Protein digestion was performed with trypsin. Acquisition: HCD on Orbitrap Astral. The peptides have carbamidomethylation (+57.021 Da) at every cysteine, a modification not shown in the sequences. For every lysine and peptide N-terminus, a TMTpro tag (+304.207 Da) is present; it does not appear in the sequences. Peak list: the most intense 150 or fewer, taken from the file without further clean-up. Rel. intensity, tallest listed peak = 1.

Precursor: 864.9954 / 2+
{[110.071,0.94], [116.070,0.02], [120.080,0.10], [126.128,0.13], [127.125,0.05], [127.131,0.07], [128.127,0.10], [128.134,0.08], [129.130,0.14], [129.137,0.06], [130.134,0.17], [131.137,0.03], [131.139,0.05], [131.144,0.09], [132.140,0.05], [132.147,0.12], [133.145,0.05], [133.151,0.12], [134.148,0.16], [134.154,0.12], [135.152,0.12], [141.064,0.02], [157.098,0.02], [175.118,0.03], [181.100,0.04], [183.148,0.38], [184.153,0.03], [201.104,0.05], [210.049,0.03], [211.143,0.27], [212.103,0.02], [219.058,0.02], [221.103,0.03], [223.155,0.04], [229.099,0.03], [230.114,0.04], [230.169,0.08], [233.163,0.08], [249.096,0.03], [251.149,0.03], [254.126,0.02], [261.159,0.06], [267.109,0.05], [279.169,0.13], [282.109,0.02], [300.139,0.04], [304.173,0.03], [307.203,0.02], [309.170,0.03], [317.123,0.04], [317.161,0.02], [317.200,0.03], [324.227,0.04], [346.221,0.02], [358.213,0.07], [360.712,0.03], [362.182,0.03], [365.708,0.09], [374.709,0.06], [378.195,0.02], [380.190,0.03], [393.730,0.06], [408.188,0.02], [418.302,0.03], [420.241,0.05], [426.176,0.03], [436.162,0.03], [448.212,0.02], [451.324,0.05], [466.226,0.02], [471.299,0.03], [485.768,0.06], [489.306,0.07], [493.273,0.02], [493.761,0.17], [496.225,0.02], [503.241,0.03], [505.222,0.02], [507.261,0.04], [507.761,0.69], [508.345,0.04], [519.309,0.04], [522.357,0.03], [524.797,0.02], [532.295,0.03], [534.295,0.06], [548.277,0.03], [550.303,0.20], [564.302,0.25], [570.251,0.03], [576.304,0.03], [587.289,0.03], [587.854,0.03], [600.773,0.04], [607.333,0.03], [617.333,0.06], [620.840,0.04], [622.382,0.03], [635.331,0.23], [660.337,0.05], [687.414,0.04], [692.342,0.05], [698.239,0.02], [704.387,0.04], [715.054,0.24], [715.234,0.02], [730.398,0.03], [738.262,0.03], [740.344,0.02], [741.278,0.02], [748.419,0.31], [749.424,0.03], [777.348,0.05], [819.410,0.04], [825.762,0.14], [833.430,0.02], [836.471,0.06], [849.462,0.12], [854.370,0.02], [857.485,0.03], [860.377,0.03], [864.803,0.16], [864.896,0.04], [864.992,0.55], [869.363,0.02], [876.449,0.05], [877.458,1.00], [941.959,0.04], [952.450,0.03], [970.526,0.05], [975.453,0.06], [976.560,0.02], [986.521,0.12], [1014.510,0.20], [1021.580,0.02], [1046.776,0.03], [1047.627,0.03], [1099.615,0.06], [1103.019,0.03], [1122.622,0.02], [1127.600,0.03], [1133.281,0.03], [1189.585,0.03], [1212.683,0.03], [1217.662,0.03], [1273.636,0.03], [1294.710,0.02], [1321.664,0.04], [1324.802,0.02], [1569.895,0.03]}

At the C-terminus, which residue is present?
Leucine or isoleucine, L/I.

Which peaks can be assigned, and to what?
ion	m/z
y2 +FL	279.169
y4 +PL	489.306
b1 +D	420.241
b3 +NT	635.331
b4 +I	748.419
b5 +E	877.458
b6 +H	1014.510
b6 2+	507.761
b7 +L	1127.600
b7 2+	564.302
b8 2+ +L	620.840
y2-H2O	261.159
y4-H2O	471.299
b4-H2O	730.398
a3	607.333
a5	849.462
a6	986.521
parent 2+	864.992
LP-CO internal	183.148
LP internal	211.143
HL-CO internal	223.155
EH-H2O internal	249.096
HL internal	251.149
EH internal	267.109
LLP internal	324.227
PLF internal	358.213
IEH-H2O internal	362.182
IEH internal	380.190
IEHL internal	493.273
immonium H	110.071
immonium F	120.080
tag reporter	126.128
tag reporter	127.125
tag reporter	127.131
tag reporter	128.127
tag reporter	128.134
tag reporter	129.130
tag reporter	129.137
tag reporter	130.134
tag reporter	131.137
tag reporter	131.139
tag reporter	131.144
tag reporter	132.140
tag reporter	132.147
tag reporter	133.145
tag reporter	133.151
tag reporter	134.148
tag reporter	134.154
tag reporter	135.152
LP-CO internal isotope	184.153
b4 isotope	749.424

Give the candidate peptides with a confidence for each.
DNTIEHLLPLFL
Match confidence: high, 99%
Alternative assignments: none close

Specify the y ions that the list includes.
y2 and y4.

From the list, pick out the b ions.
b1, b3, b4, b5, b6, b7 and b8.

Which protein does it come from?
Serine/threonine-protein phosphatase 2A 65 kDa regulatory subunit A alpha isoform (PPP2R1A, P30153), residues 359 to 370.

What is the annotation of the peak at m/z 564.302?
m/z 564.302: b7 2+, the first 7 residues (DNTIEHL), charge 2+.